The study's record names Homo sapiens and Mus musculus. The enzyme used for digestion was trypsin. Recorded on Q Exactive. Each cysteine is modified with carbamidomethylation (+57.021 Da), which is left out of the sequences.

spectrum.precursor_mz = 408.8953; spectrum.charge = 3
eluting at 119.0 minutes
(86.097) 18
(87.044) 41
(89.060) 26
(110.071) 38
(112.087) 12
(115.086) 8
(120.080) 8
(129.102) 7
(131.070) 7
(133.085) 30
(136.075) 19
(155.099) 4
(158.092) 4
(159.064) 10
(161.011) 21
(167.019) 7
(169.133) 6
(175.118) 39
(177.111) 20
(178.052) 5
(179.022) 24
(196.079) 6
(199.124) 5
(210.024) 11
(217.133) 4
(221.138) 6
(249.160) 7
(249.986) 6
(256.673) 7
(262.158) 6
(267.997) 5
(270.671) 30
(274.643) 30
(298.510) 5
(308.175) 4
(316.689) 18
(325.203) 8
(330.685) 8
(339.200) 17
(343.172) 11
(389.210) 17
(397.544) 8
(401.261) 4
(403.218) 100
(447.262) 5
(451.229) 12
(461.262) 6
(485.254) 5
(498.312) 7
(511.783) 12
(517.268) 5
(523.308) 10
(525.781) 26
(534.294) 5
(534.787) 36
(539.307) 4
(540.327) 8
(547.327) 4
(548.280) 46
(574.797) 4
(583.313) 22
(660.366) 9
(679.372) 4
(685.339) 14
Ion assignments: y1 +R 175.118 | y3 +FE 451.229 | y4 +P 548.280 | y4 2+ 274.643 | y5 +H 685.339 | y5 2+ 343.172 | y7 2+ +QR 485.254 | y8 2+ +V 534.787 | b4 2+ 270.671 | b5 2+ +H 339.200 | b7 2+ +PF 461.262 | b8 2+ +E 525.781 | y1-NH3 158.092 | b2-NH3 2+ 120.080 | b4-NH3 523.308 | b4-NH3 2+ 262.158 | b5-NH3 660.366 | b5-NH3 2+ 330.685 | b8-NH3 2+ 517.268 | p-NH3 3+ 403.218 | imm(H) 110.071 | imm(R-NH3) 112.087
Match: RVQRHPFER
Match probability: 0.99
Monoisotopic mass: 1223.6636 Da | Explained intensity: 51% | Cleavages seen: 7 of 8